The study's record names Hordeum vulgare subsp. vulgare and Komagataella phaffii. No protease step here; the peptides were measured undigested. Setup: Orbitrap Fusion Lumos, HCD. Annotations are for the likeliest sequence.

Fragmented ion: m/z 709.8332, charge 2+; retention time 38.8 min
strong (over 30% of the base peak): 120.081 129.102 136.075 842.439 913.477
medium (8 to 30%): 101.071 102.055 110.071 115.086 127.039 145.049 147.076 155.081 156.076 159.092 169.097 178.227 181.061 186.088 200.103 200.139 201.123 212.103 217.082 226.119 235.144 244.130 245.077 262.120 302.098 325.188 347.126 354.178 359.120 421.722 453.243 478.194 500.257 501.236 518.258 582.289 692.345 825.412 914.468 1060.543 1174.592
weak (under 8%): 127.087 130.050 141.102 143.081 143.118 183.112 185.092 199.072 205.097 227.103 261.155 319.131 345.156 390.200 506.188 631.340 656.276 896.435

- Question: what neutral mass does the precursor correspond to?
  Evaluating 2 × (m/z − 1.00728) gives 1417.652 Da.

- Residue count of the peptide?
  It contains 13 residues.

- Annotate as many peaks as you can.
  y2 +NK	261.155
y3 +E	390.200
y4 +Q	518.258
y5 +I	631.340
y7 +PN	842.439
y7++	421.722
y8 +A	913.477
y9 +F	1060.543
y11 +GG	1174.592
b2 +DE	245.077
b3 +G	302.098
b4 +G	359.120
b5 +F	506.188
y1-H2O	129.102
y2-NH3	244.130
y4-NH3	501.236
y7-NH3	825.412
b7-H2O	656.276
a2	217.082
a5	478.194
internal-AP-CO	141.102
internal-AP	169.097
internal-GF	205.097
internal-PN	212.103
internal-GGF	262.120
internal-PNI	325.188
internal-PNIQ	453.243
internal-PNIQE	582.289
Imm-Q	101.071
Imm-E	102.055
Imm-F	120.081

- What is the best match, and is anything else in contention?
  DEGGFAPNIQENK
Conf.: 99%

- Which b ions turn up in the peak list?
  b2, b3, b4 and b5.

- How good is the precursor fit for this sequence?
  Calculated m/z: 709.8310; error: +3.2 ppm.

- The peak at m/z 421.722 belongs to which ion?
  For m/z 421.722, the assignment is y7++: the last 7 residues (PNIQENK), charge 2+.

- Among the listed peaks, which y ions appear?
  y2, y3, y4, y5, y7, y8, y9 and y11.